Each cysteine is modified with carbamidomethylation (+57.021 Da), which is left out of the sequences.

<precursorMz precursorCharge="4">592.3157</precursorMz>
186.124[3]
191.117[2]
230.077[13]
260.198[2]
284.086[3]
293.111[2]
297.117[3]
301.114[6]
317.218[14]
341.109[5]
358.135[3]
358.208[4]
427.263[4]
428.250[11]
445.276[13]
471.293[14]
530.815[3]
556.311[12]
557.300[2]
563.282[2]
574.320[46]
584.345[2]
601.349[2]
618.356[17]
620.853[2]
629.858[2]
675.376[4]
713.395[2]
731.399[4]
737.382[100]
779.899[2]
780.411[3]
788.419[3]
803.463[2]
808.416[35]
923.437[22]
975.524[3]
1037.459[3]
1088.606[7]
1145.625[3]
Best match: KGTALFGKGDLLGANDAYEQGLK [0.99]
Molecular formula: C105H168N28O34 | Calculated mass: 2365.2278 Da | Mass error: +2.5 ppm | Cleavages seen: 17 of 22 | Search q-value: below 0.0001 | From protein: STI1 domain-containing protein (SMACR_01394, A0A8S8ZUE7) | Taxon: Sordaria macrospora | Residues the ladder does not order: K1-G2, T3-A4, G9-D10, A14-N15, L22-K23
Fragment annotation:
186.124[3] [b2]
191.117[2] [?]
230.077[13] [internal ND]
260.198[2] [y2]
284.086[3] [?]
293.111[2] [internal YE]
297.117[3] [?]
301.114[6] [internal AND]
317.218[14] [y3]
341.109[5] [?]
358.135[3] [internal GAND]
358.208[4] [b4]
427.263[4] [y4-H2O]
428.250[11] [y4-NH3]
445.276[13] [y4]
471.293[14] [b5]
530.815[3] [?]
556.311[12] [y5-H2O]
557.300[2] [y5-NH3]
563.282[2] [?]
574.320[46] [y5]
584.345[2] [?]
601.349[2] [b12^2+]
618.356[17] [b6]
620.853[2] [b13-H2O^2+]
629.858[2] [b13^2+]
675.376[4] [b7]
713.395[2] [b15-H2O^2+]
731.399[4] [?]
737.382[100] [y6]
779.899[2] [?]
780.411[3] [?]
788.419[3] [?]
803.463[2] [b8]
808.416[35] [y7]
923.437[22] [y8]
975.524[3] [b10]
1037.459[3] [?]
1088.606[7] [b11]
1145.625[3] [?]

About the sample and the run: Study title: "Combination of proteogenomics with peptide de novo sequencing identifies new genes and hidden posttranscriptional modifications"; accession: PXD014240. The material is from Sordaria macrospora. Recorded for this sample: strain: R19027 (wild type); genotype: wild type; genome: PRJNA391581; material: mycelium; time: 7 days; medium: BMM liquid medium; method: trypsin digestion, pH 8. For digestion, trypsin was used.